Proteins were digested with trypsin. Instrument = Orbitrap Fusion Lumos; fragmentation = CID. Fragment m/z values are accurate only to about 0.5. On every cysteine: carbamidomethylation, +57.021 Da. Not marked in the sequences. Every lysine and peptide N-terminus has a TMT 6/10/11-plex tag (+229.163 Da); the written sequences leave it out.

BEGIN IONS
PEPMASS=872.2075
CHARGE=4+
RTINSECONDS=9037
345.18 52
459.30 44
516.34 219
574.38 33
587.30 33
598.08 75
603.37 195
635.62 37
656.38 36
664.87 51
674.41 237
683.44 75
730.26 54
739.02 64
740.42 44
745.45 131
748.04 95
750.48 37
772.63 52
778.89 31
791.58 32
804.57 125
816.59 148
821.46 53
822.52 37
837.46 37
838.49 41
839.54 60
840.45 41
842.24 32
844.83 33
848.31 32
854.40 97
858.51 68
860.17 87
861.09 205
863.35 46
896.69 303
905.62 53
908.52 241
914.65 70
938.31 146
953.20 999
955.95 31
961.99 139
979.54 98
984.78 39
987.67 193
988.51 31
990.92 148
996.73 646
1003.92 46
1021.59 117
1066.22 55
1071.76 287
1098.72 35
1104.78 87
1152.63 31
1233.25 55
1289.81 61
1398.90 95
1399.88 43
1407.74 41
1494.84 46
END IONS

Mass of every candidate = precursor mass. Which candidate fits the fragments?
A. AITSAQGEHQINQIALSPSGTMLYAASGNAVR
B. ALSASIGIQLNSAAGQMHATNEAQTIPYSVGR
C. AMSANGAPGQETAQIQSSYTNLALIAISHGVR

A fits best.

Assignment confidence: 99%
Peak assignments: y3 345.18 | y4 459.30 | y5 516.34 | y6 603.37 | y7 674.41 | y8 745.45 | y9 908.52 | y10 1021.59 | y11 1152.63 | y15 1494.84 | y15++ 748.04 | y16++ 791.58 | b7 858.51 | b11++ 683.44 | b12++ 740.42 | b13++ 804.57 | b14++ 861.09 | b15++ 896.69 | b16++ 953.20 | b17++ 996.73 | b22++ 1233.25 | b23++ 1289.81 | a4 574.38 | b8 or b17-H2O++ 987.67